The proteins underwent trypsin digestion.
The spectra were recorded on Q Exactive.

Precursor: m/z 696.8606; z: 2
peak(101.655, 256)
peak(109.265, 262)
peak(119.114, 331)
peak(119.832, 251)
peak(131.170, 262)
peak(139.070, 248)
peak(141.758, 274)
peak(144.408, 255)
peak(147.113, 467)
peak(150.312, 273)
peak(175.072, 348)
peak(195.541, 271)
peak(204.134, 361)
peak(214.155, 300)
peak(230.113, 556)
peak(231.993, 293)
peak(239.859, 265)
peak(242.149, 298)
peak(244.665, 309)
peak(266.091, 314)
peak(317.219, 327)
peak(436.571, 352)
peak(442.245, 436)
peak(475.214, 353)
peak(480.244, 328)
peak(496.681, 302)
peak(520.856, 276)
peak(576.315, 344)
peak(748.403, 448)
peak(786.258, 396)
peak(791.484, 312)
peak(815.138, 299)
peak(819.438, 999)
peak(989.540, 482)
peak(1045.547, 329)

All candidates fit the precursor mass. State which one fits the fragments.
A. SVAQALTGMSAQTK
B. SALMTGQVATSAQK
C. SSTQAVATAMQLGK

Pick C, SSTQAVATAMQLGK. The b and y ions that match come to 1 for A, 1 for B and 9 for C.

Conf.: 99%
Assignments: 147.113 (y1); 204.134 (y2); 317.219 (y3); 576.315 (y5); 748.403 (y7); 819.438 (y8); 989.540 (y10); 175.072 (b2); 475.214 (b5); 242.149 (int(AVA))